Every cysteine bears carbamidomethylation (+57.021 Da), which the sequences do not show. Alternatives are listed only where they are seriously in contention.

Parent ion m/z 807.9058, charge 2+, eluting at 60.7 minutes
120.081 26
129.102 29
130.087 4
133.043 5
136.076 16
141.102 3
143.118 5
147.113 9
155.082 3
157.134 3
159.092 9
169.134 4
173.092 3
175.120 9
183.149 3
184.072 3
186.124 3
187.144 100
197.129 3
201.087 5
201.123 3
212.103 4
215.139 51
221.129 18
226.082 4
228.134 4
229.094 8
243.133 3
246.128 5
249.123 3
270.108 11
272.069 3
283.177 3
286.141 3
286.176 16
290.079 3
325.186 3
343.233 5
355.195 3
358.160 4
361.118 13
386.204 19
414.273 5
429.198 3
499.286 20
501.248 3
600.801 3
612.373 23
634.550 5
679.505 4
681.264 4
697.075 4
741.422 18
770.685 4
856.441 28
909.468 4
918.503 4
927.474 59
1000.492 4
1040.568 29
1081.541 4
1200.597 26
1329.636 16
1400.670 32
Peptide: TIAECLADELIN(-nh3)AAK
Probability correct: 65%
Not ruled out: none
Observed mass: 1613.797 Da
Peaks accounted for: 129.102 (y1-H2O), 130.087 (y1-NH3), 133.043 (immonium C(cam)), 147.113 (y1), 173.092 (internal AE-CO), 187.144 (a2), 197.129 (b2-H2O), 201.087 (internal AE), 201.123 (y2-NH3), 215.139 (b2), 243.133 (internal EL), 272.069 (internal EC-H2O), 286.176 (b3), 290.079 (internal EC), 358.160 (internal DEL), 361.118 (internal AEC), 386.204 (y4), 429.198 (internal LADE), 499.286 (y5), 600.801 (y11^2+), 612.373 (y6), 741.422 (y7), 856.441 (y8), 909.468 (y9-H2O), 927.474 (y9), 1040.568 (y10), 1200.597 (y11), 1329.636 (y12), 1400.670 (y13)

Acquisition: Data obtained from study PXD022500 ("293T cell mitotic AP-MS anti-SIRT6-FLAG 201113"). Sampled organism(s): Homo sapiens. Conditions of this sample: strain: HEK293T; material: cells; treatment: paclitaxel (mitotic arrest); time: mitosis; medium: DMEM with 10% fetal bovine serum; extract: anti-FLAG immunoprecipitation, in-gel digest. Enzyme: trypsin. The fragmentation method was HCD, and the measurements were made on Q Exactive HF.